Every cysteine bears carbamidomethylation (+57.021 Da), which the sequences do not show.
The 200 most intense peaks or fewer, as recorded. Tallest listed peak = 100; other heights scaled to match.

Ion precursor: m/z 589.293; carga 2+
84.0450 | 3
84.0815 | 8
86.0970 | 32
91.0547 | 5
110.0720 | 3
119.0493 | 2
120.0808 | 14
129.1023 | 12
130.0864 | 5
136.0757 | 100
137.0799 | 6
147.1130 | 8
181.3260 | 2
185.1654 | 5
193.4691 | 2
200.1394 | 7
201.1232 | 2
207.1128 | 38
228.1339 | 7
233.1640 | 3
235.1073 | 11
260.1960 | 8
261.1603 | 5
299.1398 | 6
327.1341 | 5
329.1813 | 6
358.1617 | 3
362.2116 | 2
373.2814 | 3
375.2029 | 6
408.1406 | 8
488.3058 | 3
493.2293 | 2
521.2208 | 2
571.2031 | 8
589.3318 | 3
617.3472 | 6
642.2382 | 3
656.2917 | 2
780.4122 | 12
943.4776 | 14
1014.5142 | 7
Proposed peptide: YAYYEDILK
Est. probability: 0.99
Mods: none | Formula: C57H80N10O17 | Matched intensity: 79% | Bonds covered: 8 of 8 | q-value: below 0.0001 | Protein: Uncharacterized protein (IGS65_001465, A0AAX1K3P3) | Precursor neutral mass: 1176.571 Da
Fragment annotation:
| m/z | ion |
|---|---|
| 84.0450 | immonium E-H2O |
| 84.0815 | immonium K-NH3 |
| 86.0970 | immonium L/I |
| 129.1023 | y1-H2O |
| 130.0864 | y1-NH3 |
| 136.0757 | immonium Y |
| 137.0799 | immonium Y iso1 |
| 147.1130 | y1 |
| 207.1128 | a2 |
| 235.1073 | b2 |
| 260.1960 | y2 |
| 299.1398 | YY-CO internal |
| 327.1341 | YY internal |
| 358.1617 | EDI internal |
| 373.2814 | y3 |
| 408.1406 | YED internal |
| 488.3058 | y4 |
| 521.2208 | YEDI internal |
| 571.2031 | YYED internal |
| 617.3472 | y5 |
| 780.4122 | y6 |
| 943.4776 | y7 |
| 1014.5142 | y8 |

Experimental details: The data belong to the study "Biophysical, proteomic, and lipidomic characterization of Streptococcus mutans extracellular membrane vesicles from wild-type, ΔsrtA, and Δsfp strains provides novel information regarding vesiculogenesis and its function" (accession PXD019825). The sample analysed here came from Streptococcus mutans serotype C. Sample conditions: material: cytoplasmic membrane; medium: Terleckyj defined medium; genotype: sfp deletion. The sample was digested using trypsin. Note that the instrument was Q Exactive HF.